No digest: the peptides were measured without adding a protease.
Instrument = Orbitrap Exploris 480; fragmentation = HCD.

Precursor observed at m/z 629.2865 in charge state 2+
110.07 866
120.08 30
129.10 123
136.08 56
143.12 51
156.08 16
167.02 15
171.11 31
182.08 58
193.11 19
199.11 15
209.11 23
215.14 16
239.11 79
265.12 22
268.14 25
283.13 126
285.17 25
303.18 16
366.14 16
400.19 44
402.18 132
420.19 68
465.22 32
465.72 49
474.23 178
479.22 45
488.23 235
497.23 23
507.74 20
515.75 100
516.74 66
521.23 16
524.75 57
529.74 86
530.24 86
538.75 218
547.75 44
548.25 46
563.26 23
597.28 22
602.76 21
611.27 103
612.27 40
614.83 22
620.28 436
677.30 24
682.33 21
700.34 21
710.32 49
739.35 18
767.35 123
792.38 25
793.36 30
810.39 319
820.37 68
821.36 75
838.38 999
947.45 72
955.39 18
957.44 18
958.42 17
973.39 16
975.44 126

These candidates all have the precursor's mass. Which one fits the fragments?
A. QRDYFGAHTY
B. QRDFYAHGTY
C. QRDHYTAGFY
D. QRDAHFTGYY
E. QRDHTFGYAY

The peptide is QRDYFGAHTY (A). Per candidate, the matched b and y ions number 13 for A, 10 for B, 6 for C, 5 for D and 6 for E.

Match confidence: high, 99%
Peak identities: 182.08 y1+, 283.13 y2+, 420.19 y3+, 548.25 y5+, 285.17 b2+, 400.19 b3+, 563.26 b4+, 710.32 b5+, 767.35 b6+, 838.38 b7+, 975.44 b8+, 488.23 b8++, 538.75 b9++, 265.12 y2-H2O+, 402.18 y3-H2O+, 530.24 y5-H2O+, 677.30 y6-H2O+, 955.39 y8-H2O+, 268.14 b2-NH3+, 820.37 b7-H2O+, 821.36 b7-NH3+, 957.44 b8-H2O+, 958.42 b8-NH3+, 479.22 b8-H2O++, 529.74 b9-H2O++, 682.33 a5+, 739.35 a6+, 810.39 a7+, 947.45 a8+, 620.28 precursor-H2O++, 209.11 internal AH, 239.11 internal HT, 110.07 immonium H, 120.08 immonium F, 136.08 immonium Y